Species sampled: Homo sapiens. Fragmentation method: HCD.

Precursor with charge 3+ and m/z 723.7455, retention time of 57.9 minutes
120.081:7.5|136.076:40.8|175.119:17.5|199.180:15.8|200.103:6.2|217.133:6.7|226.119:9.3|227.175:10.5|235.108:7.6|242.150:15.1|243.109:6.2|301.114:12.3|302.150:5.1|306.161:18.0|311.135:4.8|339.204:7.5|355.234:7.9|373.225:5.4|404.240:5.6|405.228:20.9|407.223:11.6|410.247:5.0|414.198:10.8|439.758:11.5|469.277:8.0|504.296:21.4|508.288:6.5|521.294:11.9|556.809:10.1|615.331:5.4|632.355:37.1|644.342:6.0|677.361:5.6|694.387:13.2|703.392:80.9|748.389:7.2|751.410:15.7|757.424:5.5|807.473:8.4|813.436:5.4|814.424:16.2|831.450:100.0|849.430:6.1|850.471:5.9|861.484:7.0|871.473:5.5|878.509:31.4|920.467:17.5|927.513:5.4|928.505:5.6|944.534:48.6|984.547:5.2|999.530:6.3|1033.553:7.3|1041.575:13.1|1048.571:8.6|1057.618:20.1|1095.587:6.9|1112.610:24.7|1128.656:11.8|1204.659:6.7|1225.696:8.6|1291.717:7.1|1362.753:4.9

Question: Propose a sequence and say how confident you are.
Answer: LLQNPQLAYALLQAQVVMR
P(correct): 0.99

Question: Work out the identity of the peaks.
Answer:
| m/z | ion |
|---|---|
| 175.119 | y1 +R |
| 306.161 | y2 +M |
| 405.228 | y3 +V |
| 504.296 | y4 +V |
| 632.355 | y5 +Q |
| 703.392 | y6 +A |
| 831.450 | y7 +Q |
| 944.534 | y8 +L |
| 1057.618 | y9 +L |
| 1128.656 | y10 +A |
| 1291.717 | y11 +Y |
| 1362.753 | y12 +A |
| 227.175 | b2 +LL |
| 355.234 | b3 +Q |
| 469.277 | b4 +N |
| 694.387 | b6 +PQ |
| 807.473 | b7 +L |
| 878.509 | b8 +A |
| 1041.575 | b9 +Y |
| 1112.610 | b10 +A |
| 1225.696 | b11 +L |
| 615.331 | y5-NH3 |
| 814.424 | y7-NH3 |
| 927.513 | y8-NH3 |
| 677.361 | b6-NH3 |
| 861.484 | b8-NH3 |
| 1095.587 | b10-NH3 |
| 199.180 | a2 |
| 200.103 | int. QA |
| 226.119 | int. PQ |
| 235.108 | int. AY |
| 242.150 | int. LQ |
| 243.109 | int. QN |
| 339.204 | int. PQL |
| 644.342 | int. PQLAYA |
| 136.076 | immonium Y |